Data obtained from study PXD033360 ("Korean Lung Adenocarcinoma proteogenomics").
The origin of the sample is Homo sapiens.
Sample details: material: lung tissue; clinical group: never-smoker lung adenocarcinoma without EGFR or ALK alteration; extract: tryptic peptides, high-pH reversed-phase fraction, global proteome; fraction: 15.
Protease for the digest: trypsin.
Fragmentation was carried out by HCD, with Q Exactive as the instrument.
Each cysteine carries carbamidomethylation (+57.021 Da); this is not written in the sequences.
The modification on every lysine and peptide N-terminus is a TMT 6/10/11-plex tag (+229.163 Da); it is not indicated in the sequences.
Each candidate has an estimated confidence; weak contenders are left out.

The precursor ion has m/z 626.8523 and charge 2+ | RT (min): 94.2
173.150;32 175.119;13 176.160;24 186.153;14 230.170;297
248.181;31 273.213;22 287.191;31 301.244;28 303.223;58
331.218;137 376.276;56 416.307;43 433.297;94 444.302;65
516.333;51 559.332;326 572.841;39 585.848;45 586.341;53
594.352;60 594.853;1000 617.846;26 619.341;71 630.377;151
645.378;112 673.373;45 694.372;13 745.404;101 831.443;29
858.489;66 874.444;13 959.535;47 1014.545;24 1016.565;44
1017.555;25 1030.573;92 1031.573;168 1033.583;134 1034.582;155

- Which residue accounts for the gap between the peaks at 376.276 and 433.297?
  The peaks are 57.021 apart, matching glycine (G) with residue mass 57.021.

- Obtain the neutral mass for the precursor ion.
  1251.690 Da, calculated as (m/z − 1.00728) × 2.

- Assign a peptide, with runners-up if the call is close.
  TIDNM(ox)GK (99%)

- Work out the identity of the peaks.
  y1 = 376.276, y2 = 433.297, y4 = 694.372, b1 = 331.218, b2 = 444.302, b3 = 559.332, b4 = 673.373, y3-CH4SO = 516.333, y4-CH4SO = 630.377, y5-CH4SO = 745.404, y6-CH4SO = 858.489, a1 = 303.223, a2 = 416.307, a4 = 645.378, precursor-CH4SO++ = 594.853, precursor-H2O++ = 617.846, cleaved tag = 230.170

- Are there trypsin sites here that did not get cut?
  Zero.

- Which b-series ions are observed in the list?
  b1, b2, b3 and b4.

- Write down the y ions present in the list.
  y1, y2 and y4.